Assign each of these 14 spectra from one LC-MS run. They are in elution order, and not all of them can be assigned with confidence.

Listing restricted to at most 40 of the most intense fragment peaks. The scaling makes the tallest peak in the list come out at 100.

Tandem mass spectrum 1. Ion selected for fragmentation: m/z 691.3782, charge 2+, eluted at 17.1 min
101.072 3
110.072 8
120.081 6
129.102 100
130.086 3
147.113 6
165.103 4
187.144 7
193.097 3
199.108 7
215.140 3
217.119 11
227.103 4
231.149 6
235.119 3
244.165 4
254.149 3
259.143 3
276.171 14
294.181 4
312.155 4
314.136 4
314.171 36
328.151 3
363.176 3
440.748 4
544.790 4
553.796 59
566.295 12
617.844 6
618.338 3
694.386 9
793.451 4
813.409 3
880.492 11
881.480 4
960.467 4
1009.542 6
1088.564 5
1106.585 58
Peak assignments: {"147.113": "y(1)", "294.181": "y(2)", "566.295": "y(5)", "694.386": "y(6)", "793.451": "y(7)", "880.492": "y(8)", "440.748": "y(8)^2", "1009.542": "y(9)", "1106.585": "y(10)", "553.796": "y(10)^2", "617.844": "y(11)^2", "276.171": "b(2)", "1088.564": "b(10)", "544.790": "b(10)^2", "129.102": "y(1)-H2O", "130.086": "y(1)-NH3", "259.143": "b(2)-NH3", "199.108": "internal PE-CO", "227.103": "internal PE", "314.136": "internal PES", "101.072": "Q immonium", "120.081": "F immonium"}
Best match: FKPESVKGSQFK
Reliability: 0.99
Precursor error: +1.2 ppm
Matched intensity: 75%
Stretches of unproven order: G8-Q10

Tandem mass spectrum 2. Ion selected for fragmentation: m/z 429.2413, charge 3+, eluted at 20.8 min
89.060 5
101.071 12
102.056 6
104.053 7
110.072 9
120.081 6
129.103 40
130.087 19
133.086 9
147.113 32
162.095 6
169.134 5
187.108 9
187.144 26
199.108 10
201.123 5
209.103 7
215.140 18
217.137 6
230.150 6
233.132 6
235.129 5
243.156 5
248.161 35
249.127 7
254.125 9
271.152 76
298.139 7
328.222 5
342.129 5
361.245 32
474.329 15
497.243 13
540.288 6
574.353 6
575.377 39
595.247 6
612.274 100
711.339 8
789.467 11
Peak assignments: {"147.113": "y(1)", "248.161": "y(2)", "361.245": "y(3)", "474.329": "y(4)", "575.377": "y(5)", "789.467": "y(7)", "271.152": "b(2)", "497.243": "b(4)", "249.127": "b(4)^2", "612.274": "b(5)", "711.339": "b(6)", "129.103": "y(1)-H2O", "130.087": "y(1)-NH3", "230.150": "y(2)-H2O", "254.125": "b(2)-NH3", "595.247": "b(5)-NH3", "243.156": "a(2)", "187.144": "internal TI-CO", "201.123": "internal VT", "215.140": "internal TI", "328.222": "internal TIL", "342.129": "internal PED", "102.056": "E immonium"}
Best match: RNPEDVTILTK
Reliability: 0.99
Precursor error: -1.3 ppm
Matched intensity: 81%
Stretches of unproven order: R1-N2, P3-E4

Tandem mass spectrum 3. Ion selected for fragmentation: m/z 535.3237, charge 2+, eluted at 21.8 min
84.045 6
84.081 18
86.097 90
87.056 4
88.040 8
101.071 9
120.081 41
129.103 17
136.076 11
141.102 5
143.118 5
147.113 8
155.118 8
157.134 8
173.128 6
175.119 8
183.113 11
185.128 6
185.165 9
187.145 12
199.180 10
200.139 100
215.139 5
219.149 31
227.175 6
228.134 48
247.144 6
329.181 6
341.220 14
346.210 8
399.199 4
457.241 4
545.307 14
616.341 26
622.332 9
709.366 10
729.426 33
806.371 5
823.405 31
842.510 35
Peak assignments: {"147.113": "y(1)", "346.210": "y(3)", "545.307": "y(5)", "616.341": "y(6)", "729.426": "y(7)", "842.510": "y(8)", "228.134": "b(2)", "341.220": "b(3)", "129.103": "y(1)-H2O", "329.181": "y(3)-NH3", "457.241": "y(4)-NH3", "87.056": "a(1)", "200.139": "a(2)", "157.134": "internal LA-CO", "185.128": "internal LA", "199.180": "internal II-CO", "227.175": "internal II", "399.199": "internal AAQQ", "84.045": "Q-NH3 immonium", "84.081": "K-NH3 immonium", "86.097": "L/I immonium", "101.071": "Q immonium"}
Best match: NIILAAQQAK
Reliability: 0.99
Precursor error: +3.5 ppm
Matched intensity: 68%
Stretches of unproven order: N1-I2, A6-Q7, Q8-A9

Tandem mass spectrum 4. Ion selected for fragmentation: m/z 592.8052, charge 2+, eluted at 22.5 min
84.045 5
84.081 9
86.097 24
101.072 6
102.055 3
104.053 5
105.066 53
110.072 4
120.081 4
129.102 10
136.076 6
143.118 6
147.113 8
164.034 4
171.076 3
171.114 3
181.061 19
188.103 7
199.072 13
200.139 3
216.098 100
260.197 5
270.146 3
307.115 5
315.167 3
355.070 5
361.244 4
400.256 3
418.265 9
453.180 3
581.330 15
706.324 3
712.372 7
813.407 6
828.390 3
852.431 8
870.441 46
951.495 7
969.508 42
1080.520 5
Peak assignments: {"147.113": "y(1)", "260.197": "y(2)", "361.244": "y(3)", "418.265": "y(4)", "581.330": "y(5)", "712.372": "y(6)", "870.441": "y(8)", "969.508": "y(9)", "216.098": "b(2)", "315.167": "b(3)", "129.102": "y(1)-H2O", "400.256": "y(4)-H2O", "852.431": "y(8)-H2O", "951.495": "y(9)-H2O", "199.072": "b(2)-NH3", "188.103": "a(2)", "453.180": "internal GTMY", "84.045": "Q-NH3 immonium", "84.081": "K-NH3 immonium", "86.097": "L/I immonium", "101.072": "Q immonium", "104.053": "M immonium", "136.076": "Y immonium"}
Best match: SQVGTMYGTLK
Reliability: 0.99
Precursor error: +4.3 ppm
Matched intensity: 72%
Stretches of unproven order: S1-Q2, G4-T5

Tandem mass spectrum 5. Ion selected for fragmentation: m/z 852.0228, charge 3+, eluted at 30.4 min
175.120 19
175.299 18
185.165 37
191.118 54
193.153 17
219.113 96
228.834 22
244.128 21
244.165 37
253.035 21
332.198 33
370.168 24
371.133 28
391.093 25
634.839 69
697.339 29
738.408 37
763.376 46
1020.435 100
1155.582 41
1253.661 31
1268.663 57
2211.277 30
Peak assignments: {"244.165": "y(2)", "1020.435": "y(8)", "219.113": "b(2)", "332.198": "b(3)", "191.118": "a(2)"}
Best match: AFIVGGEC[Carbamidomethyl]QGC[Carbamidomethyl]M[Oxidation]AHPC[Carbamidomethyl]MEVC[Carbamidomethyl]PK
Reliability: 0.60
Alternative assignments: something else (0.40)

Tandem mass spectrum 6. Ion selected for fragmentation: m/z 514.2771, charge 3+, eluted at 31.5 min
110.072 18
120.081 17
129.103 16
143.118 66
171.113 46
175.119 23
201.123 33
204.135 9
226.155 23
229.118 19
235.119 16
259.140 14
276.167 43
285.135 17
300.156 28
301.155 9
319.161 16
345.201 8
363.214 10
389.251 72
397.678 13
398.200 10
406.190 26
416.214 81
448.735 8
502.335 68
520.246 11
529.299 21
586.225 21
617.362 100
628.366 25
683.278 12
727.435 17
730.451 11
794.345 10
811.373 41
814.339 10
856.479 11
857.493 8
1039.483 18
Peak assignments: {"175.119": "y(1)", "276.167": "y(2)", "389.251": "y(3)", "502.335": "y(4)", "617.362": "y(5)", "730.451": "y(6)", "226.155": "b(2)", "363.214": "b(3)", "811.373": "b(7)", "406.190": "b(7)^2", "1039.483": "b(9)", "520.246": "b(9)^2", "259.140": "y(2)-NH3", "345.201": "b(3)-H2O", "794.345": "b(7)-NH3", "397.678": "b(7)-NH3^2", "201.123": "internal DL-CO", "229.118": "internal DL", "235.119": "internal PH", "285.135": "internal HF", "683.278": "internal PHFGED", "110.072": "H immonium", "120.081": "F immonium"}
Best match: KPHFGEDLDLITR
Reliability: 0.99
Precursor error: +3.2 ppm
Matched intensity: 61%
Stretches of unproven order: K1-P2, F4-D7

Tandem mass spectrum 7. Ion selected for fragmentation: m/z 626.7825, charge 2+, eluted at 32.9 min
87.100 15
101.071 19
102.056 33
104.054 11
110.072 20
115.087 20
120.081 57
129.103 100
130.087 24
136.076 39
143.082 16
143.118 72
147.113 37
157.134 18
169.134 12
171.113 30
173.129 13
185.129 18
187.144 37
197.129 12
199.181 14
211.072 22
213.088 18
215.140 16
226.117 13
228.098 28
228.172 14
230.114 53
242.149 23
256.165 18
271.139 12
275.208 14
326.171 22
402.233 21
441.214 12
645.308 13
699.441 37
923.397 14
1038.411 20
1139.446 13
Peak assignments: {"147.113": "y(1)", "441.214": "y(3)", "645.308": "y(5)", "923.397": "y(7)", "215.140": "b(2)", "129.103": "y(1)-H2O", "130.087": "y(1)-NH3", "197.129": "b(2)-H2O", "187.144": "a(2)", "104.054": "M immonium", "120.081": "F immonium", "136.076": "Y immonium"}
Best match: LTDYDGFYMK
Reliability: 0.99
Precursor error: +1.8 ppm
Matched intensity: 37%
Stretches of unproven order: L1-T2, Y4-D5, G6-F7, Y8-M9

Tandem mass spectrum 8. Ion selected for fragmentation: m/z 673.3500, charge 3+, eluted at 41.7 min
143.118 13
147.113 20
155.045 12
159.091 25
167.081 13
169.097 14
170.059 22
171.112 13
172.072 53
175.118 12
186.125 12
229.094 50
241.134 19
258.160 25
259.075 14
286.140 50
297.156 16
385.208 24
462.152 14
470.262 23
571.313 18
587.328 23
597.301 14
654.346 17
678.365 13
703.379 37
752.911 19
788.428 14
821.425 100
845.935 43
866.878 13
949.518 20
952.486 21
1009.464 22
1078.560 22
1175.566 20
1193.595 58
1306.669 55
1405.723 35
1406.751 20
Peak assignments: {"147.113": "y(1)", "821.425": "y(7)", "949.518": "y(8)", "1078.560": "y(9)", "1193.595": "y(10)", "597.301": "y(10)^2", "1306.669": "y(11)", "1405.723": "y(12)", "703.379": "y(12)^2", "752.911": "y(13)^2", "788.428": "y(14)^2", "845.935": "y(15)^2", "952.486": "y(18)^2", "172.072": "b(2)", "229.094": "b(3)", "1175.566": "y(10)-H2O", "155.045": "b(2)-NH3", "143.118": "internal AV-CO", "169.097": "internal PA", "171.112": "internal AV", "286.140": "internal VDA", "385.208": "internal VDAV"}
Best match: NGGVDAVVIDEKPAMEFVK
Reliability: 0.99
Precursor error: +4.5 ppm
Matched intensity: 69%
Stretches of unproven order: P13-V18

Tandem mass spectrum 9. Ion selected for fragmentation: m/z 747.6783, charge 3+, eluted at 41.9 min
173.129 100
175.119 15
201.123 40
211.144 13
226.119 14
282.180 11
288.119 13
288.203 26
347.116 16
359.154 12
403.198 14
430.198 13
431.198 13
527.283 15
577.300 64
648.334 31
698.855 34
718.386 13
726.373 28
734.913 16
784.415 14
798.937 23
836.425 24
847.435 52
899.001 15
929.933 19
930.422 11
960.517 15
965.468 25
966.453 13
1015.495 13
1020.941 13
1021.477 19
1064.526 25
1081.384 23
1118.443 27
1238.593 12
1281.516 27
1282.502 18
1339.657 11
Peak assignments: {"577.300": "y(5)", "648.334": "y(6)", "847.435": "y(8)", "960.517": "y(9)", "1238.593": "y(11)", "1339.657": "y(12)", "1020.941": "y(17)^2", "201.123": "b(2)", "1118.443": "b(9)", "1281.516": "b(10)", "173.129": "a(2)", "347.116": "internal C[Carbamidomethyl]W"}
Best match: TVC[Carbamidomethyl]WMSHTDYIAQAPEGFK
Reliability: 0.90
Precursor error: +4.5 ppm
Matched intensity: 45%
Stretches of unproven order: T1-V2, C3-H7, A12-Q13, P15-K19

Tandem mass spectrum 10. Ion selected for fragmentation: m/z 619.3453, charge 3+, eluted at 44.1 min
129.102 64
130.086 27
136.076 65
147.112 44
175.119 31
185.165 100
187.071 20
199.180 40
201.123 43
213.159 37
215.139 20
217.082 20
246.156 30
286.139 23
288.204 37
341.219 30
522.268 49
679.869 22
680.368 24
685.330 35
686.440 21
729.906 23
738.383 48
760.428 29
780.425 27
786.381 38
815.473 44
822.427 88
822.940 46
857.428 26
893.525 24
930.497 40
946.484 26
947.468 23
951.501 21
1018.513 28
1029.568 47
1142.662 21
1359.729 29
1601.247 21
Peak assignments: {"147.112": "y(1)", "686.440": "y(6)", "815.473": "y(7)", "930.497": "y(8)", "1029.568": "y(9)", "1142.662": "y(10)", "679.869": "y(12)^2", "822.427": "y(15)^2", "213.159": "b(2)", "129.102": "y(1)-H2O", "130.086": "y(1)-NH3", "185.165": "a(2)", "286.139": "internal VGE", "680.368": "y(12)^2 13C"}
Best match: LVGEVTDIVDEGNRLVK
Reliability: 0.99
Precursor error: +4.8 ppm
Matched intensity: 42%
Stretches of unproven order: L1-V2, G3-V5, T6-D7, G12-V16

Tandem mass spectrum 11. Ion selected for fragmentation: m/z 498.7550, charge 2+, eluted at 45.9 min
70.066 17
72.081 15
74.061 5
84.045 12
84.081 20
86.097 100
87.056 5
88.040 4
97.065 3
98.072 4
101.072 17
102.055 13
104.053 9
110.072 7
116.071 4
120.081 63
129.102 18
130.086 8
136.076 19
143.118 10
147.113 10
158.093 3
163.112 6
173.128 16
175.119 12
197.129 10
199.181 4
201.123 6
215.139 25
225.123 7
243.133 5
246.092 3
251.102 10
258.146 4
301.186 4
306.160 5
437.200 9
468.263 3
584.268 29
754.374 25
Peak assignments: {"175.119": "y(1)", "306.160": "y(2)", "437.200": "y(3)", "584.268": "y(4)", "754.374": "y(6)", "243.133": "b(2)", "158.093": "y(1)-NH3", "225.123": "b(2)-H2O", "102.055": "a(1)", "215.139": "a(2)", "84.045": "E-H2O immonium", "86.097": "L/I immonium", "104.053": "M immonium", "120.081": "F immonium"}
Best match: ELGLFMMR
Reliability: 0.99
Precursor error: +2.2 ppm
Matched intensity: 58%
Stretches of unproven order: E1-L2, G3-L4

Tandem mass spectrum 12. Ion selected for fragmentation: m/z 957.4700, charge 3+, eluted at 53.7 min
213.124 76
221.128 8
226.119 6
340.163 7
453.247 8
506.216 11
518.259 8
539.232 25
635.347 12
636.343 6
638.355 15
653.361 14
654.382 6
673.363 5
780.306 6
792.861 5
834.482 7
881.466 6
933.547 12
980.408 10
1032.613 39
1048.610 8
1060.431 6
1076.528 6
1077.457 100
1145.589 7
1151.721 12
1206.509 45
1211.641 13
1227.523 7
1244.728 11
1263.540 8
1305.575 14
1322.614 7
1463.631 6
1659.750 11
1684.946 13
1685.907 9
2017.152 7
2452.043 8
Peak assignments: {"506.216": "y(4)", "980.408": "y(8)", "1077.457": "y(9)", "539.232": "y(9)^2", "1206.509": "y(10)", "1305.575": "y(11)", "1463.631": "y(13)", "1659.750": "y(15)", "1211.641": "b(11)", "1060.431": "y(9)-NH3", "518.259": "b(5)-H2O", "221.128": "a(2)"}
Best match: TFSSLLAFTKDPVSAVEPSNC[Carbamidomethyl]INC[Carbamidomethyl]GR
Reliability: 0.90
Precursor error: +5.0 ppm
Matched intensity: 44%
Stretches of unproven order: T1-D11, P12-V13, S14-A15, S19-I22, N23-R26

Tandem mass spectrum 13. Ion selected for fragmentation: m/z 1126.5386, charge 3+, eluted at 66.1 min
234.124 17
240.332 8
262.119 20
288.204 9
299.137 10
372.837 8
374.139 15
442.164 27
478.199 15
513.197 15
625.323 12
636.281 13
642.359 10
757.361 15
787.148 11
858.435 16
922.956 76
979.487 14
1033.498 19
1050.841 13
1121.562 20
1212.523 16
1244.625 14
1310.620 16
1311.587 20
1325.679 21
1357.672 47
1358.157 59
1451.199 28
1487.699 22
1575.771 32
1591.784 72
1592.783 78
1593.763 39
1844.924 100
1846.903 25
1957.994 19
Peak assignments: {"288.204": "y(2)", "642.359": "y(5)", "858.435": "y(7)", "1244.625": "y(10)", "1487.699": "y(13)", "1844.924": "y(16)", "922.956": "y(16)^2", "1957.994": "y(17)", "1121.562": "y(20)^2", "1357.672": "y(24)^2", "262.119": "b(2)", "478.199": "b(4)", "1325.679": "y(24)-CH4SO^2", "234.124": "a(2)", "374.139": "internal PEM[Oxidation]"}
Best match: NFTDWPEM[Oxidation]VGNIIPFIGGEEEKSEQEPLR
Reliability: 0.90
Precursor error: +0.5 ppm
Matched intensity: 43%
Stretches of unproven order: N1-F2, T3-D4, P6-V9, G10-I12, P14-I16, G17-E19, E20-K22, S23-E24, Q25-P27, L28-R29

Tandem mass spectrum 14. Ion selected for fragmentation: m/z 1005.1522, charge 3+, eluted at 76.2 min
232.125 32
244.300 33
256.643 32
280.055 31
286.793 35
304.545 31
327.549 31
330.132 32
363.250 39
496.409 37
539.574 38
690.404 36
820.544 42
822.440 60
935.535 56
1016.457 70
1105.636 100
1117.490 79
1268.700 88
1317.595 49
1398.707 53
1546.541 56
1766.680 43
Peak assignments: {"822.440": "y(7)", "935.535": "y(8)", "1105.636": "y(10)", "1268.700": "y(11)", "1016.457": "b(8)", "1117.490": "b(9)", "1317.595": "b(11)", "330.132": "internal AEE"}
Best match: DTDRDNWLTAEEAVEYGLIDAVFDKK
Reliability: 0.90
Precursor error: -0.2 ppm
Matched intensity: 48%
Stretches of unproven order: D1-L8, A10-E11, E12-E15, G17-L18, D20-K26

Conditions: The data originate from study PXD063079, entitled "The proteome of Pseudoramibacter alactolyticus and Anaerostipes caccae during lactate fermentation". The study covers Anaerostipes caccae and Pseudoramibacter alactolyticus. Proteomics of the chain-elongating bacteria Pseudoramibacter alactolyticus and Anaerostipes caccae grown on lactate with added acetate. For P. alactolyticus, the effect of leaving out acetate on the soluble proteome was also tested by comparing cultures grown on lactate with and without acetate. Sample details: material: cells; time: mid-exponential phase. The proteins were cleaved with trypsin. The instrument in this experiment was Q Exactive; ions were fragmented by HCD.